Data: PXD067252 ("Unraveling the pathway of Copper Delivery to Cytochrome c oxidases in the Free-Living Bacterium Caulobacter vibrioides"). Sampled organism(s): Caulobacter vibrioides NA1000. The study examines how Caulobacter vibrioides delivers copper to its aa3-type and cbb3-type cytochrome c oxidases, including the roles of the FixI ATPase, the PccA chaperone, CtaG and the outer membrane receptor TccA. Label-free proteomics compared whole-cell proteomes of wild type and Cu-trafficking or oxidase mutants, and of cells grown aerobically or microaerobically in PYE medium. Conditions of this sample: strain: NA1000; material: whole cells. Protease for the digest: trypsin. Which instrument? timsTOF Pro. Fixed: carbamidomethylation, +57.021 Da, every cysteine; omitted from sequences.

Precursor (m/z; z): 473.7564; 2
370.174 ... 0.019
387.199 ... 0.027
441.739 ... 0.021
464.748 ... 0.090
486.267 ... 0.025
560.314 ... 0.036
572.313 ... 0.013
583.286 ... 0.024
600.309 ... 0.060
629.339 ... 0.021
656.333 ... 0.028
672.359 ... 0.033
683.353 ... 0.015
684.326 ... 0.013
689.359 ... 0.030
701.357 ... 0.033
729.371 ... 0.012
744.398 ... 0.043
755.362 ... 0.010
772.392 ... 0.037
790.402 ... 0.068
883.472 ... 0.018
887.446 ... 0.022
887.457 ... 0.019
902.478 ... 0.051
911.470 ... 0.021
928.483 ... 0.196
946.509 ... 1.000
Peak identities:
- parent, 946.509
- parent-H2O^2, 464.748
- y7, 790.402
- b5, 600.309
- a7, 744.398
- b7, 772.392
- y5, 560.314
- b6, 701.357
- y6, 689.359
- b3, 387.199
- b4, 486.267
- b5-NH3, 583.286
- b3-NH3, 370.174
- b6-H2O, 683.353
- b6-NH3, 684.326
- a5, 572.313
- b7-NH3, 755.362
Likeliest peptide: RTEVNTAR
Probability correct: 99%
Modifications: none
Molecular formula: C37H67N15O14
Calculated mass: 945.4992 Da
Precursor mass error: -1.0 ppm
Matched intensity: 78%
Backbone bonds with an ion: 7 of 7
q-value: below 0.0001
Observed mass: 945.498 Da